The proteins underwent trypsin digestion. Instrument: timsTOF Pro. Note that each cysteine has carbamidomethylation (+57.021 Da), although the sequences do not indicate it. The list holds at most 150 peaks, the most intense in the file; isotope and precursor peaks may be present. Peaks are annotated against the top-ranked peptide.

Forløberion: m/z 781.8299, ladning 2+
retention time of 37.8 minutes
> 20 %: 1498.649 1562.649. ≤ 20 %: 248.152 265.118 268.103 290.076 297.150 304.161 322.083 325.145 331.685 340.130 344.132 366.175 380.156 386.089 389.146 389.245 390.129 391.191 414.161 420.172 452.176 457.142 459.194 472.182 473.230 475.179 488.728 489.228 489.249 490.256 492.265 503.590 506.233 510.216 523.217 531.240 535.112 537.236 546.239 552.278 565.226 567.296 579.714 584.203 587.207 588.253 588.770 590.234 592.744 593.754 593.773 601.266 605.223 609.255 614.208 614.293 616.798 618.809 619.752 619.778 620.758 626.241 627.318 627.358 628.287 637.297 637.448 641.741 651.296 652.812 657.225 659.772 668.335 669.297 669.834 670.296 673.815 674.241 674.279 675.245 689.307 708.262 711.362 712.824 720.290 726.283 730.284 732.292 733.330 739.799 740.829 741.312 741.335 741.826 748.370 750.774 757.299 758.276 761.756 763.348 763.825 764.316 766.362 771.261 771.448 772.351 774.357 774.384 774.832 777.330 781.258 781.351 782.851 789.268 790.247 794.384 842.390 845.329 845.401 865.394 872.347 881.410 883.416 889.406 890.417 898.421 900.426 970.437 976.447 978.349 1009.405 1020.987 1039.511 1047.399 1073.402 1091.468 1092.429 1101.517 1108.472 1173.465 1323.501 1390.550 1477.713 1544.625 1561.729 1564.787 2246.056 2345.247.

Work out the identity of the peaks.
y2 +ER 304.161 | y3 +S 391.191 | y4 +V 490.256 | y5 +H 627.318 | y6 +F 774.384 | y7 +D 889.406 | y8 +S 976.447 | y8++ 488.728 | y9 +D 1091.468 | y9++ 546.239 | y10++ +M[+15.9949] 619.752 | y11++ +V 669.297 | b3 +[-17.0265]-QNV 325.145 | b4 +M[+15.9949] 472.182 | b5 +D 587.207 | b6 +S 674.241 | b7 +D 789.268 | b9 +FH 1073.402 | y4-NH3 473.230 | y9-H2O++ 537.236 | b6-NH3 657.225 | b7-H2O 771.261 | a3 297.150 | precursor 1562.649 | y8++ isotope 489.228 | b6 isotope 675.245

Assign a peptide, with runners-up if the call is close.
[-17.0265]-QNVM[+15.9949]DSDFHVSER (confidence 99%)